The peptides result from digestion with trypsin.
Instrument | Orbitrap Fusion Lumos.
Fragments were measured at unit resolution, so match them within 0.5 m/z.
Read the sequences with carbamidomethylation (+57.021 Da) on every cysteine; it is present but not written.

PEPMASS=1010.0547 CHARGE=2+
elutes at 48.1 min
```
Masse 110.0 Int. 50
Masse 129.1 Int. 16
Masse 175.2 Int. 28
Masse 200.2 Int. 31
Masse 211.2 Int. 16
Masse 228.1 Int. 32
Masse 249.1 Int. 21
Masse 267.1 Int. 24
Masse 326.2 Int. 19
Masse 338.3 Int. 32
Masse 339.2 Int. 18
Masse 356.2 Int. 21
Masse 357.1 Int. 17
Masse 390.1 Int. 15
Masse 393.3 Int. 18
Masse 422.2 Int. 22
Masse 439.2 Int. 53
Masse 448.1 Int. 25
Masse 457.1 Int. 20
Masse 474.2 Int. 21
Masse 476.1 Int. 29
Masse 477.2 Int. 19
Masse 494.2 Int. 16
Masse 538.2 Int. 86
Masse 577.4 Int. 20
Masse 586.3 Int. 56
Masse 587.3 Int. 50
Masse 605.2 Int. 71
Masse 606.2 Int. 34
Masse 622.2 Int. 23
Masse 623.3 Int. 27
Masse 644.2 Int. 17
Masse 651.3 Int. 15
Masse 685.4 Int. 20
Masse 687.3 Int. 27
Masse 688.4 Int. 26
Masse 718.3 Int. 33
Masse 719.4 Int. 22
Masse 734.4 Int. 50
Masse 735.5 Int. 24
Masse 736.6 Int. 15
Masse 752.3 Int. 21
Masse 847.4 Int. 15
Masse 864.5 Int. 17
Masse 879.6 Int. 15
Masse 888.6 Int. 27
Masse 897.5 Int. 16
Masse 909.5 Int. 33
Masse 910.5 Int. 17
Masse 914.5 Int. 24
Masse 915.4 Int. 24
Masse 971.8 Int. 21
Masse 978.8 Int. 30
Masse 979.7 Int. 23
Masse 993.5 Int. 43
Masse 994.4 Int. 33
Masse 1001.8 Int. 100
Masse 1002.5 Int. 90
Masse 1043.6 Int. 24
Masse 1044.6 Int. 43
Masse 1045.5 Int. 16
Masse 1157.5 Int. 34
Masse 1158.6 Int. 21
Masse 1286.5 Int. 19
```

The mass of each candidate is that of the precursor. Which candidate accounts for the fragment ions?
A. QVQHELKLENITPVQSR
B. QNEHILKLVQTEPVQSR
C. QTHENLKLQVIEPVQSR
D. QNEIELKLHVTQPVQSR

It is A, QVQHELKLENITPVQSR. Matched b and y ion counts: 11 for A, 9 for B, 4 for C and 6 for D.

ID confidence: confident, 99%
Fragment assignments:
110.0 imm H
175.2 y1
200.2 a2
211.2 b2-NH3
228.1 b2
338.3 b3-H2O
356.2 b3
390.1 y3
476.1 b4-NH3
586.3 y5
605.2 b5-NH3
606.2 b5-NH3 iso1
622.2 b5
687.3 y6
718.3 b6-NH3
879.6 b15²⁺
897.5 y8-NH3
914.5 y8
1043.6 y9